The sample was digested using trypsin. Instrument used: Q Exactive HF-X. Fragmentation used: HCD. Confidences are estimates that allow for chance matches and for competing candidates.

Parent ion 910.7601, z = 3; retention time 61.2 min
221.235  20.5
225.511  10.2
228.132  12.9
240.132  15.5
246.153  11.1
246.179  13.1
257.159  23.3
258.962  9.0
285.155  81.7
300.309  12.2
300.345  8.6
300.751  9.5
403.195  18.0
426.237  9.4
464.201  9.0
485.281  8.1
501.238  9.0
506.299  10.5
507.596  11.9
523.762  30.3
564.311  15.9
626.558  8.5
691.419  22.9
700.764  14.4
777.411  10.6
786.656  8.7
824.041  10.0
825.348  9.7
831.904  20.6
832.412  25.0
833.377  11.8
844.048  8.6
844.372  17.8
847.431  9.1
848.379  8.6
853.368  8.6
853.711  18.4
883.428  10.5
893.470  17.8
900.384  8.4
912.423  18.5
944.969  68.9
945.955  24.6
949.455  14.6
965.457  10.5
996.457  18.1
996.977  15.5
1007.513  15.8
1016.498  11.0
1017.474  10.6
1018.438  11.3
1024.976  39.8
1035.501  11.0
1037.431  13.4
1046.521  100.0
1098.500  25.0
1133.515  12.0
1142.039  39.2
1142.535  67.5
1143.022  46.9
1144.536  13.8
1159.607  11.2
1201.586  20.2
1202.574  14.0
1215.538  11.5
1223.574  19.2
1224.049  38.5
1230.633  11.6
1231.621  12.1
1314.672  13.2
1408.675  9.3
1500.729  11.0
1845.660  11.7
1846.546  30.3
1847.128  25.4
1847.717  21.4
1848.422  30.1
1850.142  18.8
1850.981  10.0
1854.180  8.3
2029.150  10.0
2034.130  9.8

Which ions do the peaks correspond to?
- y2 +AR, 246.153
- y4 +FI, 506.299
- y6 +GK, 691.419
- y8 +SD, 893.470
- y9 +N, 1007.513
- y11 +GH, 1201.586
- y12 +L, 1314.672
- y15²⁺ +YGQ, 831.904
- y17²⁺ +PE, 944.969
- y18²⁺ +C, 996.457
- y19²⁺ +G, 1024.976
- y20²⁺ +F, 1098.500
- y21²⁺ +S, 1142.039
- y22²⁺ +Y, 1223.574
- b3 +GNL, 285.155
- y21-NH3²⁺, 1133.515
- b16-H2O²⁺, 853.368
- a3, 257.159
- y15²⁺ M+1, 832.412
- y21²⁺ M+1, 1142.535

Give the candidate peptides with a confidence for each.
  GNLYSFGCPEYGQLGHNSDGKFIAR [0.99]

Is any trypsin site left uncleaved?
It contains 1, located after K21.

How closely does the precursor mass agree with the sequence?
A theoretical m/z of 910.7625 puts the error at -2.6 ppm.

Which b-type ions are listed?
b3.